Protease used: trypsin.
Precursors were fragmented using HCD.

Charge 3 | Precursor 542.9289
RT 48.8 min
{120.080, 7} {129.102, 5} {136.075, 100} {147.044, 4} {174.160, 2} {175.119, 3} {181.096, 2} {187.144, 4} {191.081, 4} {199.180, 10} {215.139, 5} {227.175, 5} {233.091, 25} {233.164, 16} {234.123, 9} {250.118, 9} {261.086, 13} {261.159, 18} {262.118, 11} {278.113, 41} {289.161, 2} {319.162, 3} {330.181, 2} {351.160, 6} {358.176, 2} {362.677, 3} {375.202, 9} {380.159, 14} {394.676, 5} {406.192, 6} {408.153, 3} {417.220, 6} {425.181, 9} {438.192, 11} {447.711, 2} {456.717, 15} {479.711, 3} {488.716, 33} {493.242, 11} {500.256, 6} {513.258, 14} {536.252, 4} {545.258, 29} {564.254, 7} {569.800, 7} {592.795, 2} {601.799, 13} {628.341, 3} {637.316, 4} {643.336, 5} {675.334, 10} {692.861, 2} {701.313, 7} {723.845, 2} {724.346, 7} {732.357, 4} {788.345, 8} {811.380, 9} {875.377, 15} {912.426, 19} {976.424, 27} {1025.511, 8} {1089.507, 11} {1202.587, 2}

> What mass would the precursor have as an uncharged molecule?
1625.765 Da, obtained as 3 × (m/z − 1.00728).

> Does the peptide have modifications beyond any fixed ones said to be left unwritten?
Yes, it is modified: oxidation on M10.

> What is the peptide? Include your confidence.
YNFLITSSHM[Oxidation]QNR [high]

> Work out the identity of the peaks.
{"136.075": "immonium Y", "278.113": "b2", "488.716": "y8²⁺", "545.258": "y9²⁺", "976.424": "y8", "912.426": "y8-CH4SO", "261.159": "int. FL", "233.164": "int. FL-CO", "456.717": "y8-CH4SO²⁺", "875.377": "y7", "513.258": "y9-CH4SO²⁺", "261.086": "b2-NH3", "601.799": "y10²⁺", "262.118": "int. NF", "438.192": "y7²⁺", "1089.507": "y9", "199.180": "int. LI-CO", "675.334": "y11²⁺", "811.380": "y7-CH4SO", "250.118": "a2", "234.123": "int. NF-CO", "375.202": "int. NFL", "425.181": "b3", "1025.511": "y9-CH4SO", "788.345": "y6", "564.254": "y4", "724.346": "y6-CH4SO", "701.313": "y5", "569.800": "y10-CH4SO²⁺", "120.080": "immonium F", "500.256": "y4-CH4SO", "406.192": "y7-CH4SO²⁺", "417.220": "y3", "351.160": "y5²⁺", "394.676": "y6²⁺", "215.139": "int. IT", "643.336": "y11-CH4SO²⁺", "227.175": "int. LI", "732.357": "y12²⁺", "187.144": "int. IT-CO", "637.316": "y5-CH4SO", "536.252": "y9-H2O²⁺", "479.711": "y8-H2O²⁺", "175.119": "y1", "319.162": "y5-CH4SO²⁺", "362.677": "y6-CH4SO²⁺", "408.153": "b3-NH3", "592.795": "y10-H2O²⁺", "1202.587": "y10", "723.845": "y12-NH3²⁺", "289.161": "y2"}

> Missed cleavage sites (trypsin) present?
Missed cleavages: none.

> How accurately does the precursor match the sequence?
Theory gives m/z 542.9280; the error is then +1.7 ppm.